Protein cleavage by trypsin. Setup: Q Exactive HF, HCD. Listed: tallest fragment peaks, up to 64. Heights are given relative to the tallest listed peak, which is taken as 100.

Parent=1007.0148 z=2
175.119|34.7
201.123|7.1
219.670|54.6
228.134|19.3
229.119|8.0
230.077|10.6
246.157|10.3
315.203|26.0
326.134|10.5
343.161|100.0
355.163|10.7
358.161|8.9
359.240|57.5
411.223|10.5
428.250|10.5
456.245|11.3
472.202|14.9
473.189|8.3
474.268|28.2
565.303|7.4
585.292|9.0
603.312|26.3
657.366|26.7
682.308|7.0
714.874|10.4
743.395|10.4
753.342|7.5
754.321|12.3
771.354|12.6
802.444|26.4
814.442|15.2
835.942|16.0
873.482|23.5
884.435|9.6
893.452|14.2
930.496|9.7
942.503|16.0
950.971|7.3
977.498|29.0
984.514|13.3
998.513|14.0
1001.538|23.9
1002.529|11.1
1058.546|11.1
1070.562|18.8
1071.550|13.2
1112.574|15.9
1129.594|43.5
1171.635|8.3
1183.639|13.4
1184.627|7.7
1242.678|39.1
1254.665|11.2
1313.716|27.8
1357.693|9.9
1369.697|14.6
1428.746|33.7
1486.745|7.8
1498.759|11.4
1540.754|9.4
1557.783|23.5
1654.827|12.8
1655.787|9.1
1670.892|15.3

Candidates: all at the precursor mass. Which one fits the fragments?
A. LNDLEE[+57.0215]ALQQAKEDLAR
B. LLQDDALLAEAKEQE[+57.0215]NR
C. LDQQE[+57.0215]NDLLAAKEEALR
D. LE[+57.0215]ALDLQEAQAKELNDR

Choice A, LNDLEE[+57.0215]ALQQAKEDLAR.

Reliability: fairly confident
Peak annotations: y1 = 175.119; int. DL-CO = 201.123; b2 = 228.134; int. DL = 229.119; int. ND = 230.077; y2 = 246.157; b3-NH3 = 326.134; b3 = 343.161; int. DLE = 358.161; y3 = 359.240; a4 = 428.250; b4 = 456.245; int. NDLE = 472.202; y4 = 474.268; b5 = 585.292; y5 = 603.312; y12^2 = 714.874; b6-H2O = 753.342; b6-NH3 = 754.321; b6 = 771.354; y7 = 802.444; y14^2 = 835.942; b15^2 = 884.435; y15^2 = 893.452; y8 = 930.496; precursor-NH3^2 = 998.513; y9 = 1058.546; y10 = 1171.635; y11 = 1242.678; y12 = 1428.746; y13-NH3 = 1540.754; y13 = 1557.783; y14 = 1670.892